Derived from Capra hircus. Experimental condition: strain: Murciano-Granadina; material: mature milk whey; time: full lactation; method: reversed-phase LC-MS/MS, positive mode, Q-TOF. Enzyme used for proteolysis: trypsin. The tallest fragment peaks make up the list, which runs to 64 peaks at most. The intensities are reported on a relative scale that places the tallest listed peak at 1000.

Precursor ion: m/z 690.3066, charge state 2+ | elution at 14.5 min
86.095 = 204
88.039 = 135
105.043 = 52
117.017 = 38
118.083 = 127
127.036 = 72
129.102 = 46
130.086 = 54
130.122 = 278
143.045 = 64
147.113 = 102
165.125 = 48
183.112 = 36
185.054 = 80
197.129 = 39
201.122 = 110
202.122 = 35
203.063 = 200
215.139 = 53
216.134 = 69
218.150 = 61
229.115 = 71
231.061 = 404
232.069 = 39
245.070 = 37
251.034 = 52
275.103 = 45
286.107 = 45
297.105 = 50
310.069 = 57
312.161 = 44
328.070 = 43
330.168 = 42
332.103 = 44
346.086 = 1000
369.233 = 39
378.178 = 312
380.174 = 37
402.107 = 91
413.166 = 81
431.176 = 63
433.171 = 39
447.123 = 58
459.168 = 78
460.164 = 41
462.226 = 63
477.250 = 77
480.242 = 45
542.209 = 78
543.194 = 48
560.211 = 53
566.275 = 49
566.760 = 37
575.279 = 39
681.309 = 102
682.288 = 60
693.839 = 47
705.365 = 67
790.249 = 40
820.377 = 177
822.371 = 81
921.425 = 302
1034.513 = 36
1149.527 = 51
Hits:
#1 DDDLTDDIVC[Carbamidomethyl]AK | very high
Modified residues: carbamidomethylation on C10; Mass error: +4.7 ppm; Bonds covered: 9 of 11; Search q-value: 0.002; Measured neutral mass: 1378.599 Da; Specificity: one end was not made by the enzyme
Peak identities:
- 147.113: y1 +K
- 218.150: y2 +A
- 378.178: y3 +C[Carbamidomethyl]
- 477.250: y4 +V
- 705.365: y6 +DI
- 820.377: y7 +D
- 921.425: y8 +T
- 1034.513: y9 +L
- 1149.527: y10 +D
- 575.279: y10++
- 231.061: b2 +DD
- 346.086: b3 +D
- 459.168: b4 +L
- 560.211: b5 +T
- 129.102: y1-H2O
- 130.086: y1-NH3
- 201.122: y2-NH3
- 566.275: y10-H2O++
- 566.760: y10-NH3++
- 328.070: b3-H2O
- 542.209: b5-H2O
- 88.039: a1
- 203.063: a2
- 431.176: a4
- 681.309: precursor-H2O++
- 197.129: internal LT-H2O
- 215.139: internal LT
- 229.115: internal DL
- 86.095: imm L/I